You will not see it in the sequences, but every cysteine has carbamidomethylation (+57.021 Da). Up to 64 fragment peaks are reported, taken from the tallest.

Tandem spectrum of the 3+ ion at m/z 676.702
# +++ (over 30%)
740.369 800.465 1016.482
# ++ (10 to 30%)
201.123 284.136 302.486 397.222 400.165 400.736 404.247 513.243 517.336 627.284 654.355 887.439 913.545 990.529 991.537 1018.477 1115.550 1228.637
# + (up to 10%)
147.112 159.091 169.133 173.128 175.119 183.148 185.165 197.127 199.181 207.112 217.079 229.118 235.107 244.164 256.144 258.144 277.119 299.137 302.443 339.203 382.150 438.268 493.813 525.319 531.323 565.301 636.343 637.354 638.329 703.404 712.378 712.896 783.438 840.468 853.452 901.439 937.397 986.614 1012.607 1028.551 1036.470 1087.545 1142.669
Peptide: DFHINLFQ(deam)VLPWLKEK (almost certain, 99%)
Modifications: deamidation on Q8
Chemical formula: C99H146N22O24
Calculated mass: 2027.0880 Da
From protein: Complement factor B (CFB, P00751)
Residues: 740-755
Organism: Homo sapiens
Stretches of unproven order: D1-H3, K14-E15
Identified fragments:
* 147.112 = y1
* 404.247 = y3
* 517.336 = y4
* 703.404 = y5
* 800.465 = y6
* 400.736 = y6²⁺
* 913.545 = y7
* 1012.607 = y8
* 400.165 = b3
* 513.243 = b4
* 627.284 = b5
* 740.369 = b6
* 887.439 = b7
* 1016.482 = b8
* 1115.550 = b9
* 1228.637 = b10
* 258.144 = y2-H2O
* 783.438 = y6-NH3
* 636.343 = y10-NH3²⁺
* 382.150 = b3-H2O
* 235.107 = a2
* 712.378 = a6
* 1087.545 = a9
* 201.123 = internal-Q(deam)V-CO
* 229.118 = internal-Q(deam)V
* 256.144 = internal-PW-CO
* 277.119 = internal-FQ(deam)
* 284.136 = internal-PW
* 397.222 = internal-LPW
* 525.319 = internal-PWLK
* 654.355 = internal-PWLKE
* 159.091 = Imm-W

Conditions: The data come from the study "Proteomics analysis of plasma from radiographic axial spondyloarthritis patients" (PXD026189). Sample from Homo sapiens. The sample: material: depleted plasma; time: baseline; treatment: none (pre-treatment); clinical group: axial spondyloarthritis, non-responder. Digestion: trypsin. Instrument of acquisition: Q Exactive HF.